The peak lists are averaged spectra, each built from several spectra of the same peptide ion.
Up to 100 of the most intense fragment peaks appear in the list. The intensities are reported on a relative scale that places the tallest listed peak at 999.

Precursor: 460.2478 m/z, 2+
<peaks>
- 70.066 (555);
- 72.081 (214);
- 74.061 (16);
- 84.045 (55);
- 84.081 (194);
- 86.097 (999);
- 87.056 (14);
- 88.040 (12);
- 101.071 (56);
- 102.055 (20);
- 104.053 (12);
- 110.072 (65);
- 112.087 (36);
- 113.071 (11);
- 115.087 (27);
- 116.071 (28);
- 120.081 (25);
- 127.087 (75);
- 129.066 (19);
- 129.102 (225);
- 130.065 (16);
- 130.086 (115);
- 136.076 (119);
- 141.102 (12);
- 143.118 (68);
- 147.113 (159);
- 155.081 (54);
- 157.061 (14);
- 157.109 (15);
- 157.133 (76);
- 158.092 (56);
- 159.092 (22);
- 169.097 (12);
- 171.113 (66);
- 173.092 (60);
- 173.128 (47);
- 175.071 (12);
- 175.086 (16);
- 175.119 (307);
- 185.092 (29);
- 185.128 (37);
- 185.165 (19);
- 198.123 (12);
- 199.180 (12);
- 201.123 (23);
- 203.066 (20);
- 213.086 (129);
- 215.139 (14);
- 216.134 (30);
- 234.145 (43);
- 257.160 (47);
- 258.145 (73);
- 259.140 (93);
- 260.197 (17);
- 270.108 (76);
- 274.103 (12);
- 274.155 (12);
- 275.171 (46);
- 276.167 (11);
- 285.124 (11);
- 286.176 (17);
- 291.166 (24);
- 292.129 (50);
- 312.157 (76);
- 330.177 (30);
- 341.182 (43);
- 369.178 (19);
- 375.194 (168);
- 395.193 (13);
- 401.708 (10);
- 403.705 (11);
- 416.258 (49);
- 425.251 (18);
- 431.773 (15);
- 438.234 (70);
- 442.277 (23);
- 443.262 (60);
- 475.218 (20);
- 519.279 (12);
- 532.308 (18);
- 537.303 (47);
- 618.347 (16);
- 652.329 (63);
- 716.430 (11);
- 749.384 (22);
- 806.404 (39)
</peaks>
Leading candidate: LGPDVYQK
Match confidence: near certain
Could also be: none
Modified residues: none | Matched intensity: 71% | Backbone bonds with an ion: 7 of 7 | Protein match: Putative dimethyl sulfoxide reductase chain YnfE (ynfE, P77374) | Protein's organism: Escherichia coli
Marked peaks: 86.10 [imm. L/I]; 70.07 [imm. P]; 129.10 [y1-H2O]; 72.08 [imm. V]; 84.08 [imm. K-NH3]; 375.19 [y6++]; 147.11 [y1]; 213.09 [internal PD]; 136.08 [imm. Y]; 130.09 [y1-NH3]; 270.11 [internal GPD]; 312.16 [internal PDV]; 127.09 [internal GP-CO]; 258.15 [y2-NH3]; 438.23 [y3]; 143.12 [a2]; 171.11 [b2]; 652.33 [y5]; 101.07 [imm. Q]; 84.05 [imm. Q-NH3]; 155.08 [internal GP]; 292.13 [internal YQ]; 537.30 [y4]; 257.16 [y2-H2O]; 275.17 [y2]; 806.40 [y7]; 185.09 [internal PD-CO]; 749.38 [y6]; 475.22 [internal PDVY]; 369.18 [internal GPDV]; 395.19 [y7-NH3++]; 88.04 [imm. D]; 403.71 [y7++]

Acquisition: Sample origin: Escherichia coli. The peptide ions were fragmented by HCD.